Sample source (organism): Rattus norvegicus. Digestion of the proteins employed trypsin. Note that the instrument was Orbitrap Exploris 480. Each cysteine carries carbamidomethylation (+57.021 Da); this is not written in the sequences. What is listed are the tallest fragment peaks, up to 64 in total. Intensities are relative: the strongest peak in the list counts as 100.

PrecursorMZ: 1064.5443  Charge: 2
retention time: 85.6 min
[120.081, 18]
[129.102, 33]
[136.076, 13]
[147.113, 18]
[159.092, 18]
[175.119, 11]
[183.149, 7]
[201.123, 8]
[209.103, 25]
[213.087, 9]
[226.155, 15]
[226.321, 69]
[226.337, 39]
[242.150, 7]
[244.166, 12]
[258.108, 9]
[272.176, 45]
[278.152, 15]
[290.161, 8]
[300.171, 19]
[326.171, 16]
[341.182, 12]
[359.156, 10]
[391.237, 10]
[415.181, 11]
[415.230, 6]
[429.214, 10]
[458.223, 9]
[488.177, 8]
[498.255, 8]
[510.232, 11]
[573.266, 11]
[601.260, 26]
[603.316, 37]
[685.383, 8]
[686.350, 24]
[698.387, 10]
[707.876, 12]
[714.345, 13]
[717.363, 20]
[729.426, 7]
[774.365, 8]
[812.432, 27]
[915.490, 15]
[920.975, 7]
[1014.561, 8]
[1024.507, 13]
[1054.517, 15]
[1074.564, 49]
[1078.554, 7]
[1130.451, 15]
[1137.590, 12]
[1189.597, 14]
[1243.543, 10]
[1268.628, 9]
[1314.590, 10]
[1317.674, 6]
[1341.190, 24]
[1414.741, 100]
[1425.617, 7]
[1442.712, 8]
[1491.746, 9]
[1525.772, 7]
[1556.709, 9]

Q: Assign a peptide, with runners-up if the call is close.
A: WIEDGIPKDPFLNPDLMK (confident, 99%)

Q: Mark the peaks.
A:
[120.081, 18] imm(F)
[129.102, 33] y1-H2O
[136.076, 13] n/a
[147.113, 18] y1
[159.092, 18] imm(W)
[175.119, 11] n/a
[183.149, 7] n/a
[201.123, 8] n/a
[209.103, 25] n/a
[213.087, 9] DP internal
[226.155, 15] PK internal
[226.321, 69] n/a
[226.337, 39] n/a
[242.150, 7] n/a
[244.166, 12] n/a
[258.108, 9] n/a
[272.176, 45] a2
[278.152, 15] y2
[290.161, 8] n/a
[300.171, 19] b2
[326.171, 16] PDL internal
[341.182, 12] PKD internal
[359.156, 10] n/a
[391.237, 10] y3
[415.181, 11] IEDG internal
[415.230, 6] n/a
[429.214, 10] b3
[458.223, 9] n/a
[488.177, 8] n/a
[498.255, 8] n/a
[510.232, 11] n/a
[573.266, 11] a5
[601.260, 26] b5
[603.316, 37] y5
[685.383, 8] n/a
[686.350, 24] a6
[698.387, 10] PKDPFL internal
[707.876, 12] y12²⁺
[714.345, 13] b6
[717.363, 20] y6
[729.426, 7] n/a
[774.365, 8] n/a
[812.432, 27] y7-H2O
[915.490, 15] n/a
[920.975, 7] n/a
[1014.561, 8] n/a
[1024.507, 13] n/a
[1054.517, 15] b9
[1074.564, 49] y9
[1078.554, 7] n/a
[1130.451, 15] n/a
[1137.590, 12] n/a
[1189.597, 14] y10
[1243.543, 10] n/a
[1268.628, 9] n/a
[1314.590, 10] n/a
[1317.674, 6] y11
[1341.190, 24] n/a
[1414.741, 100] y12
[1425.617, 7] n/a
[1442.712, 8] n/a
[1491.746, 9] n/a
[1525.772, 7] b13
[1556.709, 9] n/a

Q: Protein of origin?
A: G protein subunit gamma 13 (Gng13, G3V8Y0), residues 37 to 54.

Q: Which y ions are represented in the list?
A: y1, y2, y3, y5, y6, y9, y10, y11 and y12.